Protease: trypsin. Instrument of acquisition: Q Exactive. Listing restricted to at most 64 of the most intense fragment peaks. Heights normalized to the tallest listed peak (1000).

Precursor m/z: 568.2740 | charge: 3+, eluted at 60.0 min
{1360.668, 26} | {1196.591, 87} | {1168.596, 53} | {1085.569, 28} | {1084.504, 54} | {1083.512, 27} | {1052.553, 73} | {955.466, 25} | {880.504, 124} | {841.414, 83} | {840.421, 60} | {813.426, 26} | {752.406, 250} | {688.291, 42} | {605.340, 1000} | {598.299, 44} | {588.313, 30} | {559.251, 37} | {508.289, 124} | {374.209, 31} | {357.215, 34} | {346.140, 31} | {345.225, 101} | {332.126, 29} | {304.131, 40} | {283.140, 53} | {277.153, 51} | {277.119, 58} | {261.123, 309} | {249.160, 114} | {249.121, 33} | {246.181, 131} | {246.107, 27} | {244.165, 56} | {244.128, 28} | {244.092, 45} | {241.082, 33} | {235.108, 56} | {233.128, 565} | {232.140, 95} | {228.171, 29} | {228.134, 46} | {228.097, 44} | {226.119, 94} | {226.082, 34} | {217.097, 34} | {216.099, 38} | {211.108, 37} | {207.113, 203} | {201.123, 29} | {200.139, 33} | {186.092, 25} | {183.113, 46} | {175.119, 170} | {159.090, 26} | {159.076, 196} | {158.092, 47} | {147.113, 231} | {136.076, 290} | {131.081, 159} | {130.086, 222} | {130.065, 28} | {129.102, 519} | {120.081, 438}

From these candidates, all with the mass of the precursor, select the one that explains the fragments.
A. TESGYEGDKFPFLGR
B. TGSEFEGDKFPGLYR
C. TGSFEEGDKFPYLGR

C
Match counts for b and y ions: 3 for A, 8 for B and 10 for C.

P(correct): 99%
Marked peaks: y1 (175.12); y2 (232.14); y3 (345.23); y4 (508.29); y5 (605.34); y6 (752.41); y7 (880.50); y9 (1052.55); b2 (159.08); b3 (246.11); y1-NH3 (158.09); y5-NH3 (588.31); b3-H2O (228.10); a2 (131.08); internal SF-CO (207.11); internal SF-H2O (217.10); internal PY-CO (233.13); internal SF (235.11); internal DK (244.13); internal FE-CO (249.12); internal YL-CO (249.16); internal PY (261.12); internal FE (277.12); internal YL (277.15); internal PYL (374.21); F immonium (120.08); Y immonium (136.08)